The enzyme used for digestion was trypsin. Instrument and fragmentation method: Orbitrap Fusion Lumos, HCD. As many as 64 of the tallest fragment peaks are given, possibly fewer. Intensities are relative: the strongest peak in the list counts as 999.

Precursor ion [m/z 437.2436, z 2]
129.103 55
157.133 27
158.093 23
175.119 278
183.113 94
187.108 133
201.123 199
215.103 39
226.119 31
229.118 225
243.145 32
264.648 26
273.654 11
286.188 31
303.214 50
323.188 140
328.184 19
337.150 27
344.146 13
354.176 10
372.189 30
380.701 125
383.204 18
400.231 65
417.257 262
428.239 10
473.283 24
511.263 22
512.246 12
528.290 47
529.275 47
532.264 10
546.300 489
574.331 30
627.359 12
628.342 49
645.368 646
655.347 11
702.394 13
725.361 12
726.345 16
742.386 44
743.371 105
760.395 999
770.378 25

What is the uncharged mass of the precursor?
Neutral mass: 872.473 Da; formula: (m/z − 1.00728) × 2.

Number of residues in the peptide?
The peptide is 7 residues long.

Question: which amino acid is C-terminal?
R = arginine.

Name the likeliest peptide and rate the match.
IDVENKR
Match confidence: firm
Lower-ranked matches: none found

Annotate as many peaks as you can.
y6 (760.40), y5 (645.37), y4 (546.30), y1 (175.12), y3 (417.26), b2 (229.12), a2 (201.12), y5++ (323.19), internal DV-CO (187.11), y6++ (380.70), y6-NH3 (743.37), y3-NH3 (400.23), y2 (303.21), y5-NH3 (628.34), y4-H2O (528.29), y4-NH3 (529.28), y6-H2O (742.39), internal DV (215.10), internal NK (243.15), y2-NH3 (286.19), y6-NH3++ (372.19), y4-H2O++ (264.65), y1-NH3 (158.09), b3 (328.18), internal DVE (344.15), y5-H2O (627.36), y4++ (273.65), precursor-H2O++ (428.24)

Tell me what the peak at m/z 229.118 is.
m/z: 229.118 | Ion: b2 | Description: the first 2 residues (ID), charge 1+

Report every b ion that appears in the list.
b2 and b3.

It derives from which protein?
Pyruvate, phosphate dikinase (Moth_0607, Q2RKV2), residues 475 to 481 (other genes whose proteins hold it: 1).